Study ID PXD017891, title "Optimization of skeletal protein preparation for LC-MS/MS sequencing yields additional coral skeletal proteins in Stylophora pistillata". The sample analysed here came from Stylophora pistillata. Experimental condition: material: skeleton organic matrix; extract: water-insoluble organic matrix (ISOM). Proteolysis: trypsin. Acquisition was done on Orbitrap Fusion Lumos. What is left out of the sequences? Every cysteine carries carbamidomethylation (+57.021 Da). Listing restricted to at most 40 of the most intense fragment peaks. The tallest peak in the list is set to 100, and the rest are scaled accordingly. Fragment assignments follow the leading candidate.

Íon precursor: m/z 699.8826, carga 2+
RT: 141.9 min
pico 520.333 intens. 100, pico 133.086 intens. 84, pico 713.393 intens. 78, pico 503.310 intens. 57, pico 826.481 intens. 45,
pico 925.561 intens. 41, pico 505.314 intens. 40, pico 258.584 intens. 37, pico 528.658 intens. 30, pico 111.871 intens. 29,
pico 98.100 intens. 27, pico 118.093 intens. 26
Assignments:
y6 713.393
y7 +L 826.481
y8 +V 925.561
Sequences that fit:
1. GTDSLVLPAQELR, fairly high
Calculated mass: 1397.7514 Da
Precursor error: -0.6 ppm
Explained intensity: 28%
Stretches of unproven order: G1-L5, P8-R13